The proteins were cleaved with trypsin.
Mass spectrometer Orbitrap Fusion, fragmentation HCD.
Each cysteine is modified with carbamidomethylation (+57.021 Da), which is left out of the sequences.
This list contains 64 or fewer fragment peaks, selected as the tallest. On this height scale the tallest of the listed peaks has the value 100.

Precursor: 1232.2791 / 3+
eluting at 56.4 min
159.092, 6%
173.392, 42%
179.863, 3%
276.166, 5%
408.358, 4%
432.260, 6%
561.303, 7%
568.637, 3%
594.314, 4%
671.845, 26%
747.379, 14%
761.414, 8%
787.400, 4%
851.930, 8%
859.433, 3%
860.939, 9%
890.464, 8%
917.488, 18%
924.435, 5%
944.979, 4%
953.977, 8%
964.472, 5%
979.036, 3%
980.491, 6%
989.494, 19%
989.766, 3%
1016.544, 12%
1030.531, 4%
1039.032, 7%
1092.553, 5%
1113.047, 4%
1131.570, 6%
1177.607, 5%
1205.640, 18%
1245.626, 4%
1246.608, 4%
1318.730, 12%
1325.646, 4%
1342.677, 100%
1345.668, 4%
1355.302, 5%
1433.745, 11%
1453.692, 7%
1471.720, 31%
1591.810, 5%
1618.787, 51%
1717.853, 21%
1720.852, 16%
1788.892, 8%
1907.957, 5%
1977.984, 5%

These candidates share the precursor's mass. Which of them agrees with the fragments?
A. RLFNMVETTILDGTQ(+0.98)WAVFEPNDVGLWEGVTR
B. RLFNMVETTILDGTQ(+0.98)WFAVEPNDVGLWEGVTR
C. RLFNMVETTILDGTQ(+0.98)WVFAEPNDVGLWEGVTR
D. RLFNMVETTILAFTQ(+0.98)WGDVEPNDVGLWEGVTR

Chosen: A (RLFNMVETTILDGTQ(+0.98)WAVFEPNDVGLWEGVTR). Tally of matched b and y ions: 28 for A, 22 for B, 22 for C and 16 for D.

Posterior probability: 0.98
Peak annotations:
159.09 → imm(W)
276.17 → y2
432.26 → y4
561.30 → y5
594.31 → b10-H2O(2+)
671.85 → y12(2+)
747.38 → y6
761.41 → b6
787.40 → b14-H2O(2+)
851.93 → b15-H2O(2+)
859.43 → y15(2+)
860.94 → b15(2+)
890.46 → b7
917.49 → y8
944.98 → b16-H2O(2+)
953.98 → b16(2+)
980.49 → b17-H2O(2+)
989.49 → b17(2+)
1016.54 → y9
1030.53 → b18-NH3(2+)
1039.03 → b18(2+)
1092.55 → b9
1131.57 → y10
1205.64 → b10
1245.63 → y11
1318.73 → b11
1325.65 → y12-NH3
1342.68 → y12
1433.75 → b12
1453.69 → y13-H2O
1471.72 → y13
1591.81 → b14
1618.79 → y14
1717.85 → y15
1720.85 → b15
1788.89 → y16
1977.98 → b17